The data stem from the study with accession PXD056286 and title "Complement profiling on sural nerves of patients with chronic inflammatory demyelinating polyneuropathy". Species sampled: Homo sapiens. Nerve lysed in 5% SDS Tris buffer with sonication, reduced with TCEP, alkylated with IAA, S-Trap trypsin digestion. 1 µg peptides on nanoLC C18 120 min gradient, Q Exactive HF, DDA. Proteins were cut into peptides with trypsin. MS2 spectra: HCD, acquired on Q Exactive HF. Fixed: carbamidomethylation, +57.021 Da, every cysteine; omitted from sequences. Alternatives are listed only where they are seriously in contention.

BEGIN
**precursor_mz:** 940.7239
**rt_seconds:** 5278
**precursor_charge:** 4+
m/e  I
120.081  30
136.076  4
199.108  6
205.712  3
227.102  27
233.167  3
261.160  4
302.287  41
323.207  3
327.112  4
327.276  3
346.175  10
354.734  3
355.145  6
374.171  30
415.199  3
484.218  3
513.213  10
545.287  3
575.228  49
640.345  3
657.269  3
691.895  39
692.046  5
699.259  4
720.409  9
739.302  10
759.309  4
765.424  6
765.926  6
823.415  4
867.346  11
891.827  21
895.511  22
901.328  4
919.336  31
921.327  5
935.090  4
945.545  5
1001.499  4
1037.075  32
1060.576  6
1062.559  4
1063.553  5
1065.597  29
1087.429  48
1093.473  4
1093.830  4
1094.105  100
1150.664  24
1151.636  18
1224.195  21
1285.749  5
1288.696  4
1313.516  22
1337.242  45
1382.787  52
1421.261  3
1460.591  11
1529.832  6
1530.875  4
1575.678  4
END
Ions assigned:
* 120.081 = immonium F
* 136.076 = immonium Y
* 199.108 = internal-PE-CO
* 227.102 = internal-PE
* 233.167 = internal-FL-CO
* 261.160 = internal-FL
* 323.207 = internal-PPK
* 355.145 = internal-PPC
* 374.171 = internal-PEF
* 415.199 = b4
* 513.213 = internal-PSCPA
* 575.228 = b5
* 691.895 = y12^2
* 699.259 = internal-PPCPSC
* 720.409 = y6
* 759.309 = b7
* 765.424 = y13^2
* 765.926 = y13^2 isotope
* 891.827 = y24^3
* 895.511 = y15^2
* 901.328 = b8-H2O
* 919.336 = b8
* 1037.075 = y18^2
* 1060.576 = y9
* 1062.559 = y29^3
* 1065.597 = y19^2
* 1087.429 = b10
* 1094.105 = y20^2
* 1150.664 = y21^2
* 1224.195 = y22^2
* 1285.749 = y11
* 1288.696 = y23^2
* 1313.516 = b12
* 1337.242 = y24^2
* 1382.787 = y12
* 1421.261 = y26^2
* 1460.591 = b13
* 1529.832 = y13
ID: YGPPCPSCPAPEFLGGPSVFLFPPKPKDTLMISR, probability 0.99
Mods: only the fixed ones; Calculated monoisotopic mass: 3758.8663 Da; Protein: Immunoglobulin heavy constant gamma 4 (IGHG4, P01861); Location: 102-135; Order not fixed by the main ion series: Y1-P4, P6-S7, P9-A10, P17-V19, F20-L21, P24-K25, P26-D28, T29-R34